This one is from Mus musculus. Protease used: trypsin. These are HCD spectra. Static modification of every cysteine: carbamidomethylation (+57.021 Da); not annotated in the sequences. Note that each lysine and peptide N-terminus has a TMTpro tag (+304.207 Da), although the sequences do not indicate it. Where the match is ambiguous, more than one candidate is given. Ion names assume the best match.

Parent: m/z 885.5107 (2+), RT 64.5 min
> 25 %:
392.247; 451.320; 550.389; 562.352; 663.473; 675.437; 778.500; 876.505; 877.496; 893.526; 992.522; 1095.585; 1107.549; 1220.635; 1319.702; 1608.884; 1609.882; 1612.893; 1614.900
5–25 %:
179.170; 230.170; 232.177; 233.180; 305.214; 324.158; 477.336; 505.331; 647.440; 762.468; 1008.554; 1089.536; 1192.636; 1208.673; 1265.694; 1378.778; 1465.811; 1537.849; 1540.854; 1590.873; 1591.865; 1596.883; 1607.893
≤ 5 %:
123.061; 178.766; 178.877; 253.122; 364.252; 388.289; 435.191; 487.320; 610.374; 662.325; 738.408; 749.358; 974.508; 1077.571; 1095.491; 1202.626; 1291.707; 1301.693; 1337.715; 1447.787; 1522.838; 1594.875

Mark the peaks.
cleaved tag 305.214, a1 364.252, b1 392.247, y1 451.320, a2 477.336, b2-18 487.320, b2 505.331, y2 550.389, b3 562.352, a4 647.440, y3 663.473, b4 675.437, b5 762.468, y4 778.500, precursor-18(2+) 876.505, b6 877.496, y5 893.526, b7-18 974.508, b7 992.522, y6 1008.554, y7-18 1077.571, b8-18 1089.536, y7 1095.585, b8 1107.549, a9 1192.636, b9-18 1202.626, y8 1208.673, b9 1220.635, y9 1265.694, a10 1291.707, b10-18 1301.693, b10 1319.702, y10 1378.778

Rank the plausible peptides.
SLGLSDDDIVK
Estimated probability: 99%

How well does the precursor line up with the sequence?
Using the theoretical m/z of 885.5107, one obtains an error of 0.0 ppm.

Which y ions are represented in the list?
y1, y2, y3, y4, y5, y6, y7, y8, y9 and y10.

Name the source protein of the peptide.
Leucine--tRNA ligase, cytoplasmic (Lars1, Q8BMJ2), residues 165 to 175.